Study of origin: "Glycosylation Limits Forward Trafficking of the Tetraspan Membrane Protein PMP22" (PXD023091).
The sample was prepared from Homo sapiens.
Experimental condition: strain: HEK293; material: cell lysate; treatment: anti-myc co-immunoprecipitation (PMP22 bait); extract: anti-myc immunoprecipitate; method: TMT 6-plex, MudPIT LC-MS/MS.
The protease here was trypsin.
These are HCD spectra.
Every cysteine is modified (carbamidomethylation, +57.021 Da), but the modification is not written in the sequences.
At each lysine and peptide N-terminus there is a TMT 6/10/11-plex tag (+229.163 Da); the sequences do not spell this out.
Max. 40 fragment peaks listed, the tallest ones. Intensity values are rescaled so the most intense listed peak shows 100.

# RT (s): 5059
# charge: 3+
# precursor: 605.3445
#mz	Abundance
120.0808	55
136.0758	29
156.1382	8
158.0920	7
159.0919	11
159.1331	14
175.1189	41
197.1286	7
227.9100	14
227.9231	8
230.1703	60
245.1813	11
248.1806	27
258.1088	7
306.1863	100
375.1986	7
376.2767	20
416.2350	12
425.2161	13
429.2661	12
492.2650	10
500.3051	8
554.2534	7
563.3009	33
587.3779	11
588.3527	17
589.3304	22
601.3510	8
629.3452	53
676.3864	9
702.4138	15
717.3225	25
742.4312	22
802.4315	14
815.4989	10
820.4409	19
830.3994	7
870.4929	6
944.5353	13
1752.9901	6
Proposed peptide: AQAELQELLTIAER
P(correct): 99%
Formula: C76[13C]4H137N20[15N]O26 | Mass error: -1.7 ppm | Explained intensity: 37% | Backbone bonds with an ion: 10 of 13 | From protein: Lysine-specific demethylase 5C (KDM5C, P41229) | Residues: 969-982 | Species: Homo sapiens | Residues the ladder does not order: A1-Q2, T10-I11, A12-E13
Explained peaks: tag ion (230.1703), b_4 (629.3452), y_1 (175.1189), y_5 (589.3304), b_5 (742.4312), y_6 (702.4138), y_8 (944.5353), b_2 (429.2661), y_7 (815.4989), a_4 (601.3510), b_3 (500.3051), y_1-NH3 (158.0920), y_3 (375.1986), b_6 (870.4929)